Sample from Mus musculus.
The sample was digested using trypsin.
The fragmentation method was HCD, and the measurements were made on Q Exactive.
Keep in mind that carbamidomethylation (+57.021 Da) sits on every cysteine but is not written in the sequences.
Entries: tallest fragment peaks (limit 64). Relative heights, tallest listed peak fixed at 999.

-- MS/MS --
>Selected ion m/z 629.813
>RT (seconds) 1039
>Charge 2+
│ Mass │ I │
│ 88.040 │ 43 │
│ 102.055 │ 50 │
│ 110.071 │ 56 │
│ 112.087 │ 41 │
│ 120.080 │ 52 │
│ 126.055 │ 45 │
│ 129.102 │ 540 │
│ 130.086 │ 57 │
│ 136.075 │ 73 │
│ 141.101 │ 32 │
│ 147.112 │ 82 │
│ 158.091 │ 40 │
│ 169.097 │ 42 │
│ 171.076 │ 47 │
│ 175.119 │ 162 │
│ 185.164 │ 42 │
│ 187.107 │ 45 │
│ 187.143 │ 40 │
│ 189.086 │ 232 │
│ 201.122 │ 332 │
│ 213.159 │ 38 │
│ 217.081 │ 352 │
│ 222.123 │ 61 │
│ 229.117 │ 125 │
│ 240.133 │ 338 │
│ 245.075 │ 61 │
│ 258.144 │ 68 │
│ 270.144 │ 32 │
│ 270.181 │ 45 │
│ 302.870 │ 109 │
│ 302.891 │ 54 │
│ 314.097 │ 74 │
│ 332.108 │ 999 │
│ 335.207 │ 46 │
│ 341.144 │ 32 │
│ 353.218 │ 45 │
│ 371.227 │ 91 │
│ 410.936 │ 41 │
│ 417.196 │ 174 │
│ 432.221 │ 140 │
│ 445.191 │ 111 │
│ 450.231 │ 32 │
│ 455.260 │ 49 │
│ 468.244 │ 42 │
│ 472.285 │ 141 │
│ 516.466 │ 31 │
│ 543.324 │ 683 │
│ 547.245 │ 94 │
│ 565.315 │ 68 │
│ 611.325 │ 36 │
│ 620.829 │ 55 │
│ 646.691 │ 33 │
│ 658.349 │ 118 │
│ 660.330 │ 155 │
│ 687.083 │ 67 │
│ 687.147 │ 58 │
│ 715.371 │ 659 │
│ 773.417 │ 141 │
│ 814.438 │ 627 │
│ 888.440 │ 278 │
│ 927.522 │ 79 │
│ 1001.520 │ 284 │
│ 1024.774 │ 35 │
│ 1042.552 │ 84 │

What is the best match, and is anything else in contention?
SEDIVGDAPLSR (fairly high)

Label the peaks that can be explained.
175.119 is y1 | 472.285 is y4 | 543.324 is y5 | 658.349 is y6 | 715.371 is y7 | 814.438 is y8 | 927.522 is y9 | 1042.552 is y10 | 217.081 is b2 | 332.108 is b3 | 445.191 is b4 | 158.091 is y1-NH3 | 455.260 is y4-NH3 | 314.097 is b3-H2O | 189.086 is a2 | 417.196 is a4 | 141.101 is AP-CO internal | 169.097 is AP internal | 185.164 is IV-CO internal | 201.122 is LS internal | 213.159 is IV internal | 229.117 is DI internal | 245.075 is ED internal | 270.181 is IVG internal | 341.144 is GDAP internal | 88.040 is Imm-D | 102.055 is Imm-E | 112.087 is Imm-R-NH3

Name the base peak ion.
Identity of m/z 332.108: b3 - the first 3 residues (SED), charge 1+.

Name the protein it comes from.
Isoform 3 of Titin (Ttn, A2ASS6-3), residues 3693 to 3704.